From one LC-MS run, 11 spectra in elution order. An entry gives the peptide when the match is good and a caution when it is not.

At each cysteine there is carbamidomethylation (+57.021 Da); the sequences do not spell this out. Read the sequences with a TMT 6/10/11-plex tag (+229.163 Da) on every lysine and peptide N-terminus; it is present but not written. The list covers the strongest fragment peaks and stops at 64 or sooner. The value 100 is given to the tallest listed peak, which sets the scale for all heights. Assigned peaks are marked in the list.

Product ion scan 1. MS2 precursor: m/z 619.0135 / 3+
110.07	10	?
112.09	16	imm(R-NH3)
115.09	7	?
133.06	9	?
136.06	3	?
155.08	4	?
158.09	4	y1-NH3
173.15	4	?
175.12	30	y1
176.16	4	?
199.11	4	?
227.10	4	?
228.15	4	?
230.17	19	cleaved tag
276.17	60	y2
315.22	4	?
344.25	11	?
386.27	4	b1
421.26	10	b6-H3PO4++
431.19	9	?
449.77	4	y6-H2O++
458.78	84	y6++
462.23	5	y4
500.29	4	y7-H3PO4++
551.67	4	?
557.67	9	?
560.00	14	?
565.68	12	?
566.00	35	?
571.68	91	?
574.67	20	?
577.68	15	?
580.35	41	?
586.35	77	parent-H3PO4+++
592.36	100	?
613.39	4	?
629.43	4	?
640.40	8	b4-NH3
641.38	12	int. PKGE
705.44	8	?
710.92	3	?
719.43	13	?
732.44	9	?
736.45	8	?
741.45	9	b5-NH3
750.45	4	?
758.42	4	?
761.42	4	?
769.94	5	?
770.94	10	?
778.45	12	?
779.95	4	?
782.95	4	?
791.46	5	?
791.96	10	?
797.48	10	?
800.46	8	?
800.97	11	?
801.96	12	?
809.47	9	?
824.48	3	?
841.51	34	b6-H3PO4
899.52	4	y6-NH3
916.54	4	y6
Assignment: RTAVTT[+79.9663]PKGETR
Match probability: 95%
Other contenders: nothing close
Explained intensity: 40%
Residues the ladder does not order: T2-T6, P7-K8, G9-E10

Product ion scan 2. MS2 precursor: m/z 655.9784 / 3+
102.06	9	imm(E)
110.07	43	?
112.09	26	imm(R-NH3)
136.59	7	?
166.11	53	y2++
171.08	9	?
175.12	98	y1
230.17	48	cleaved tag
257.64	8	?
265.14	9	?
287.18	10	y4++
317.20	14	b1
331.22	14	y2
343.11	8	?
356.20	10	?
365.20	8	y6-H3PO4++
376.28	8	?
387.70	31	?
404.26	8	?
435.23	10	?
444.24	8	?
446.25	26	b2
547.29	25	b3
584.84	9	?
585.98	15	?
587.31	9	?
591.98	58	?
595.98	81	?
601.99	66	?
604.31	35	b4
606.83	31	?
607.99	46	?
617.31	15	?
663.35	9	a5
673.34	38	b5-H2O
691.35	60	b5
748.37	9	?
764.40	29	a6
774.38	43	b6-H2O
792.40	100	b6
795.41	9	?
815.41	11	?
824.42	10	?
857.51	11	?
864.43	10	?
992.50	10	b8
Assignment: SETGSTISM[+15.9949]SS[+79.9663]LERR
Match probability: 45%
Other contenders: SETGSTISM[+15.9949]S[+79.9663]SLERR (35%); SETGSTIS[+79.9663]M[+15.9949]SSLERR (15%)
The fragments leave the site open.

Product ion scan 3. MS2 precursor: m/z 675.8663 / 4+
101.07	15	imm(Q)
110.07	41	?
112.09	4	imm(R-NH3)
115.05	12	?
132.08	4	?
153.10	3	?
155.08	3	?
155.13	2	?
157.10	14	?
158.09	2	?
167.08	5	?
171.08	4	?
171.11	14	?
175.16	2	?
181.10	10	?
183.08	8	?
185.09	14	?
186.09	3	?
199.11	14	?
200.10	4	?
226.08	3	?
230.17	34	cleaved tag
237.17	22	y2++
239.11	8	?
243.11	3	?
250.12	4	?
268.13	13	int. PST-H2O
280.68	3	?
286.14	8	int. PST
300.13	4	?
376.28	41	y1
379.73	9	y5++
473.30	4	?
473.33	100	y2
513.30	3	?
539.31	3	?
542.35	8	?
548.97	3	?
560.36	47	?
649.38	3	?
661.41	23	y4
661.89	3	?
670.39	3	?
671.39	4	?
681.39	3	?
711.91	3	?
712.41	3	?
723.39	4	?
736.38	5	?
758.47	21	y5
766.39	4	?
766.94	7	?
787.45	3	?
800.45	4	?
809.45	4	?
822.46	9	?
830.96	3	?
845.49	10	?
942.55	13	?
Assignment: YLQTRIDMIFT[+79.9663]PGPPSTPK
Match probability: 50%
Other contenders: Y[+79.9663]LQTRIDMIFTPGPPSTPK (10%)
The fragments leave the site open.

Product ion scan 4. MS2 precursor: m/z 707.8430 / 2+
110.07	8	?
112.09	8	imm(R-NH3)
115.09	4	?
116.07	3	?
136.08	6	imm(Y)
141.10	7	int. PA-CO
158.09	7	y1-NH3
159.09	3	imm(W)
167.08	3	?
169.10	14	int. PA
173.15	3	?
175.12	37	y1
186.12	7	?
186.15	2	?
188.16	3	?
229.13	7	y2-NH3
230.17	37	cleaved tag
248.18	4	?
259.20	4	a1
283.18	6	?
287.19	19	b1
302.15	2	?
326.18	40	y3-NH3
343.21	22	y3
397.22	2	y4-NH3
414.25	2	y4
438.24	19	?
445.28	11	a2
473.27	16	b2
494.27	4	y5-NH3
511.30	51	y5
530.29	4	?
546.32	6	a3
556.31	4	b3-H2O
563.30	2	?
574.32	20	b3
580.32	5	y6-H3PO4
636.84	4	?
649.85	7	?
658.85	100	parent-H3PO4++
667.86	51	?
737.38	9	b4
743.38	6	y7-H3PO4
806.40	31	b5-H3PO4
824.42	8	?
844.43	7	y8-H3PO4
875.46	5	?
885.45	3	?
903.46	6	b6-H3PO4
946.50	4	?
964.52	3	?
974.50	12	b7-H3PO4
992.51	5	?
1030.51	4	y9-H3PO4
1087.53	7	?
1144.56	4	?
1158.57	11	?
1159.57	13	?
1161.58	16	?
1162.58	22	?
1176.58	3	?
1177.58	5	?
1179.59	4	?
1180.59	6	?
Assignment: GWTYS[+79.9663]PAPAR
Match probability: 99%
Other contenders: nothing close
Explained intensity: 67%
Residues the ladder does not order: P8-A9

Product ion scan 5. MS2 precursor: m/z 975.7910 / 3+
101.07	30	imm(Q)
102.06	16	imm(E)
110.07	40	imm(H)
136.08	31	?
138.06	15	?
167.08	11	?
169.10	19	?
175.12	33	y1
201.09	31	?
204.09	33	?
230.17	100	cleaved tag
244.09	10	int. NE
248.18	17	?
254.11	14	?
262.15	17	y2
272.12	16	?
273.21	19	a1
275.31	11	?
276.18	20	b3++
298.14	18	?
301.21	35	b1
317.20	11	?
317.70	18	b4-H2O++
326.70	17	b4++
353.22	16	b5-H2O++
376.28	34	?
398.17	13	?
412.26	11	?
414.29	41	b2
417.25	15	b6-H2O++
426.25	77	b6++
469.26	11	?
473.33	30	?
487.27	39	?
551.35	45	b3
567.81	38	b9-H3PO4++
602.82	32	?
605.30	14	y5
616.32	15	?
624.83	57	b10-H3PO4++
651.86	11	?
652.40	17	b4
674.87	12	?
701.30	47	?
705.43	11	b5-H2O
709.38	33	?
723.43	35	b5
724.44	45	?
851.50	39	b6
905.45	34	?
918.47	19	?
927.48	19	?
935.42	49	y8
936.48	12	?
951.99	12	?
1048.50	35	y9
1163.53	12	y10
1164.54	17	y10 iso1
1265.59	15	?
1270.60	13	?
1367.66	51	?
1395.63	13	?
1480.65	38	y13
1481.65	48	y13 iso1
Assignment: ALHTAQVS[+79.9663]DNVSETDISNETQNSR
Match probability: 99%
Other contenders: nothing close
Explained intensity: 56%
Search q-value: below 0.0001
Residues the ladder does not order: V7-V11, S12-T14, S17-E19, T20-N22

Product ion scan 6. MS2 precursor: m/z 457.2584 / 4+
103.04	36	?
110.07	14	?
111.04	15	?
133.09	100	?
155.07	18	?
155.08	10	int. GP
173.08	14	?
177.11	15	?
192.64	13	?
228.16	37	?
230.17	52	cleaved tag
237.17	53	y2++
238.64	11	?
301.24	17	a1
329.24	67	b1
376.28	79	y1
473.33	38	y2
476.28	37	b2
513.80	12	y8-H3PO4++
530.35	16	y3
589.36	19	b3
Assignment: VM[+15.9949]LLSRS[+79.9663]PSGPK
Match probability: 65%
Other contenders: VM[+15.9949]LLSRSPS[+79.9663]GPK (15%); VM[+15.9949]LLS[+79.9663]RSPSGPK (15%)
The fragments leave the site open.

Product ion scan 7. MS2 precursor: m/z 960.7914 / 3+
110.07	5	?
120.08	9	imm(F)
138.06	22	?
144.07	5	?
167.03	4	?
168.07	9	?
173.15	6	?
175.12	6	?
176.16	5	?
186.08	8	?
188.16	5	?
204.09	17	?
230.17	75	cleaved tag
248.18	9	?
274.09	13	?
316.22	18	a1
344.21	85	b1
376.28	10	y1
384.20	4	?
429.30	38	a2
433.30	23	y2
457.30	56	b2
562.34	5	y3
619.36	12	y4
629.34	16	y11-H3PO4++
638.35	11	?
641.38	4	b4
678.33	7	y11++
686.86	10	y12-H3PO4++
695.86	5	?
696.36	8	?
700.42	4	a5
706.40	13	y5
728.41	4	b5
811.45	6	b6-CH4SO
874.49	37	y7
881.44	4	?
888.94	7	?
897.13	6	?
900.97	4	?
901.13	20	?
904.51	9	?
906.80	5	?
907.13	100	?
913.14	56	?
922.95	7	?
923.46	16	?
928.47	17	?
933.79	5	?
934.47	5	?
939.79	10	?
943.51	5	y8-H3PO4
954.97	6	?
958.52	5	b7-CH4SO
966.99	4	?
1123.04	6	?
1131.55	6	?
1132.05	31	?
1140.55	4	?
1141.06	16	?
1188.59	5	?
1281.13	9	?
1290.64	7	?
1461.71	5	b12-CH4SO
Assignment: NLPSSM[+15.9949]FVSSDDASRS[+79.9663]PASGEGK
Match probability: 80%
Other contenders: NLPSSM[+15.9949]FVSSDDAS[+79.9663]RSPASGEGK (15%)
The fragments leave the site open.

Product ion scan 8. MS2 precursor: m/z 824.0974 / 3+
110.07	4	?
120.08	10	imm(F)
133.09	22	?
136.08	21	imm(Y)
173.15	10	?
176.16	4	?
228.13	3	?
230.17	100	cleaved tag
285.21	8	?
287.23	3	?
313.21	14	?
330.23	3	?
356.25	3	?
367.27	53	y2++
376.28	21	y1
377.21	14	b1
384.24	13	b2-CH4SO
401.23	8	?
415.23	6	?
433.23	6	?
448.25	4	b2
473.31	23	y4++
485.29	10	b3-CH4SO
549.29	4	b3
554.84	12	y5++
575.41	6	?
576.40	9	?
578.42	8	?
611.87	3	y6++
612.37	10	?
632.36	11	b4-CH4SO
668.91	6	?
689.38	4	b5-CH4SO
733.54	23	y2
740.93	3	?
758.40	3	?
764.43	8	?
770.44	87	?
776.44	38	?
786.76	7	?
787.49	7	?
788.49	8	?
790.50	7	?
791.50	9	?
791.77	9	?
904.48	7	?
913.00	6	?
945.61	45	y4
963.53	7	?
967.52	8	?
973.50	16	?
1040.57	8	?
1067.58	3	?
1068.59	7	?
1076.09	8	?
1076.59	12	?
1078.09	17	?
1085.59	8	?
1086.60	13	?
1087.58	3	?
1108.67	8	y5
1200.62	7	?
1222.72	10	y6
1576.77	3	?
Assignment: M[+15.9949]ATFGS[+79.9663]AGSINYPDKK
Match probability: 70%
Other contenders: M[+15.9949]ATFGSAGS[+79.9663]INYPDKK (25%)
The fragments leave the site open.

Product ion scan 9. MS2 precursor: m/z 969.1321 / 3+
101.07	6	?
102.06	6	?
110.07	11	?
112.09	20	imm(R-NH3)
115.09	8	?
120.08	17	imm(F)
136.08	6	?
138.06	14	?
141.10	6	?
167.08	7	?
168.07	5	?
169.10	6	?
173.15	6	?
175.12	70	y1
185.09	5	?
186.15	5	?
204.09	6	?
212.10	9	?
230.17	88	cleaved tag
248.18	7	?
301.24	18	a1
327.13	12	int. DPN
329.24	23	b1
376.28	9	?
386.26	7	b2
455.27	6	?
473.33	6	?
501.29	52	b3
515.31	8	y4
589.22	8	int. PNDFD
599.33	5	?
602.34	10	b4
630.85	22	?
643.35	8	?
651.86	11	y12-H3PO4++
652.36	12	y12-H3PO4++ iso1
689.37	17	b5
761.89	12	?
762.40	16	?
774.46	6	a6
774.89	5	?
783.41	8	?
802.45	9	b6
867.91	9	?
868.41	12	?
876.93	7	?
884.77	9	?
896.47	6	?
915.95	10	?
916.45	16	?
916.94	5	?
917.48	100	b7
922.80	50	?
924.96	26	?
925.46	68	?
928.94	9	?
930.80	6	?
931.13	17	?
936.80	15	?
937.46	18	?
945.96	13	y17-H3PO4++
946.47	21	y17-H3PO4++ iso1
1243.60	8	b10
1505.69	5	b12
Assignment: VGDTSLDPNDFDFTVTGRGS[+79.9663]PSRR
Match probability: 75%
Other contenders: VGDTSLDPNDFDFTVTGRGSPS[+79.9663]RR (10%)
The fragments leave the site open.

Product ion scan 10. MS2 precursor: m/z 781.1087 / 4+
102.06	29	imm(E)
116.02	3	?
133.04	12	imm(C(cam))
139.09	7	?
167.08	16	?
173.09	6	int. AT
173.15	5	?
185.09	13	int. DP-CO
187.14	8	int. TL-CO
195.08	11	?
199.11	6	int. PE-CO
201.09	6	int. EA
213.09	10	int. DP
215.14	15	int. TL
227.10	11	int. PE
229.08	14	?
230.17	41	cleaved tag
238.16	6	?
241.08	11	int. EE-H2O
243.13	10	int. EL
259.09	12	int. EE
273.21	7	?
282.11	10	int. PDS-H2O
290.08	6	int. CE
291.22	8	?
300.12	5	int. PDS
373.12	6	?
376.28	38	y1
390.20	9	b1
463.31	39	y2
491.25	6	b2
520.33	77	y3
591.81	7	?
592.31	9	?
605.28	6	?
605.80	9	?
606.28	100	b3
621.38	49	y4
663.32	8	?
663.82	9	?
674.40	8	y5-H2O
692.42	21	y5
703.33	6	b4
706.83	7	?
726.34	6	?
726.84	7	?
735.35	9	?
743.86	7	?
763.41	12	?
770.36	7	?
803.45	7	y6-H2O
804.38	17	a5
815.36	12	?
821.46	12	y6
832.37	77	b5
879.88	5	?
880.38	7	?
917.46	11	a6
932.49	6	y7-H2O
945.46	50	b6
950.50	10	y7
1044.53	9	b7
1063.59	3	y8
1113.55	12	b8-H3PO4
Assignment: CTDPELVS[+79.9663]PDSGCETTLEEATGSK
Match probability: 99%
Other contenders: nothing close
Explained intensity: 79%
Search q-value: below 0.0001
Residues the ladder does not order: S8-T16

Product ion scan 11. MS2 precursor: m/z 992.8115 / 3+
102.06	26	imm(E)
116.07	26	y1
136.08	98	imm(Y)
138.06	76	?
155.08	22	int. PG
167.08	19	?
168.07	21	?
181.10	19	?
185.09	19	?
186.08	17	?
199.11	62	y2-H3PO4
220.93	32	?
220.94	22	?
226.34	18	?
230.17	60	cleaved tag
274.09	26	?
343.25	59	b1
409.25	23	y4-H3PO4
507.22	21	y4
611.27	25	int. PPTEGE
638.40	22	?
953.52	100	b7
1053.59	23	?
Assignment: LPPTEGEVYQTPGAGQGTPESSGPLT[+79.9663]P
Match probability: 55%
Other contenders: nothing close

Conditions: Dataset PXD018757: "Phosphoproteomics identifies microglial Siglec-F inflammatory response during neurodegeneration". The sample was sourced from Mus musculus. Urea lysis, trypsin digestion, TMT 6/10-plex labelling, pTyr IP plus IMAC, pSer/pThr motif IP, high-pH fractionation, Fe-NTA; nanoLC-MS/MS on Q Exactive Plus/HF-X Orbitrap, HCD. Experimental condition: method: TMT labelled, phosphopeptide enrichment, LC-MS/MS. Enzyme: trypsin. Fragmentation | HCD.